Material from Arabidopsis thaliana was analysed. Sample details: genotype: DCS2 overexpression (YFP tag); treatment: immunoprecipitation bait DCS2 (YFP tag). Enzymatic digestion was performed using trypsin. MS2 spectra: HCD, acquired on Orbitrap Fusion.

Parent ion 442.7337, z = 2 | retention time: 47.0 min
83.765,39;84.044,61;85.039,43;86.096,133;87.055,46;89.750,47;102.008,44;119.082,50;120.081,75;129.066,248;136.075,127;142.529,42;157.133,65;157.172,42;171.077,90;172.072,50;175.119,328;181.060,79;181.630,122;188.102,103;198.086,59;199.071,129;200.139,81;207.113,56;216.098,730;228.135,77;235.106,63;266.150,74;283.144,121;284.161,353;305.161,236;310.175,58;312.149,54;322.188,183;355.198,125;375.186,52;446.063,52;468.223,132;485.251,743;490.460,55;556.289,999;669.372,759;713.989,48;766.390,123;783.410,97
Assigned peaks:
175.119: y1
322.188: y2
485.251: y3
556.289: y4
669.372: y5
783.410: y6
216.098: b2
305.161: y2-NH3
468.223: y3-NH3
766.390: y6-NH3
198.086: b2-H2O
199.071: b2-NH3
188.102: a2
200.139: int NL-CO
207.113: int AY-CO
228.135: int NL
235.106: int AY
86.096: Imm-L/I
87.055: Imm-N
120.081: Imm-F
136.075: Imm-Y
Candidate: TNLAYFR (prob. 0.99)
Modifications: none
Formula: C41H61N11O11
Calculated mass: 883.4552 Da
Precursor mass error: -2.7 ppm
Matched intensity: 72%
Backbone bonds with an ion: 6 of 6
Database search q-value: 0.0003
Neutral mass: 883.453 Da
Stretches of unproven order: none